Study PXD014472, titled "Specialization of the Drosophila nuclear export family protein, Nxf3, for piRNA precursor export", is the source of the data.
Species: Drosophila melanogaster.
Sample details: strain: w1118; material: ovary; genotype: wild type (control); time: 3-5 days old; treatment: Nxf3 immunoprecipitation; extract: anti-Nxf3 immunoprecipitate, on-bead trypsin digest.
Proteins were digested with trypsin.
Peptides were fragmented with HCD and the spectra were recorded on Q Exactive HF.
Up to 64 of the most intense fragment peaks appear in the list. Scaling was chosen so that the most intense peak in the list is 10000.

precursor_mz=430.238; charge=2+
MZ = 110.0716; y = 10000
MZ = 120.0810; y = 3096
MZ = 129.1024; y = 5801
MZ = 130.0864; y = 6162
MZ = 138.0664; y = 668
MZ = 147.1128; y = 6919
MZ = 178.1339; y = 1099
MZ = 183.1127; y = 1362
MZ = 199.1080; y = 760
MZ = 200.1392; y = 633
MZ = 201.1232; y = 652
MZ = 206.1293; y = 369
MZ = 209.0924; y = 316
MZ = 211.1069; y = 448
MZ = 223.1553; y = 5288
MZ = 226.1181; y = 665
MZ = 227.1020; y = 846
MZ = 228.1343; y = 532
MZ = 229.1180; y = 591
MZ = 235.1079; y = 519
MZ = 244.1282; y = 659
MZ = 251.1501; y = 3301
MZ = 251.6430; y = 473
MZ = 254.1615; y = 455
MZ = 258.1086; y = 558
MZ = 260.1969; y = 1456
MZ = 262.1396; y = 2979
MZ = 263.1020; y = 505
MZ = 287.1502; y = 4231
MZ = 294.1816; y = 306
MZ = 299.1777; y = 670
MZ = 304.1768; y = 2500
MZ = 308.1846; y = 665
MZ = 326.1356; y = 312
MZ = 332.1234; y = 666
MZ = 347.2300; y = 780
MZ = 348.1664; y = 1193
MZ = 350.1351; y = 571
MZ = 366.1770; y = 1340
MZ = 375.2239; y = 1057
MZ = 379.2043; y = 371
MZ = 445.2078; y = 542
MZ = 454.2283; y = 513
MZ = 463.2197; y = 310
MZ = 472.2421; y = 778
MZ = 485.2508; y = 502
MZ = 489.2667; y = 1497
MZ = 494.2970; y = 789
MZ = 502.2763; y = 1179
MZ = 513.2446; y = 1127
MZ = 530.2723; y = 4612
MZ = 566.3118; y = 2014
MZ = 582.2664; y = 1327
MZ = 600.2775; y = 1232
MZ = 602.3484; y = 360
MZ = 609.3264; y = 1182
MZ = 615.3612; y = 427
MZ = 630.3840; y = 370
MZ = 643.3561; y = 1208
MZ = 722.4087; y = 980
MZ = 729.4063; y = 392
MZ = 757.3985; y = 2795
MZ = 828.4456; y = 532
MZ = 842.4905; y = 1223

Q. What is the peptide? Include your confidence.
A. HIDFSLK
Certainty: almost certain, 99%

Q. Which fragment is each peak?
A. {"imm H": 110.0716, "imm F": 120.0810, "y1-H2O": 129.1024, "y1-NH3": 130.0864, "y1": 147.1128, "int SL-H2O": 183.1127, "int SL": 201.1232, "a2": 223.1553, "int ID": 229.1180, "int FS": 235.1079, "b2": 251.1501, "y2": 260.1969, "int DF": 263.1020, "int DFS-H2O": 332.1234, "y3": 347.2300, "b3-H2O": 348.1664, "int DFS": 350.1351, "b3": 366.1770, "int IDFS": 463.2197, "a4": 485.2508, "y4": 494.2970, "b4": 513.2446, "b5-H2O": 582.2664, "b5": 600.2775, "y5": 609.3264, "y6": 722.4087}

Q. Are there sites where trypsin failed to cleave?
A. No missed cleavages.

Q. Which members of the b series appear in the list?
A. b2, b3, b4 and b5.

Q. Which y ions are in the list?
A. y1, y2, y3, y4, y5 and y6.

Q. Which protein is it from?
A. Small ribosomal subunit protein uS4 (RpS9, P55935), residues 157 to 163.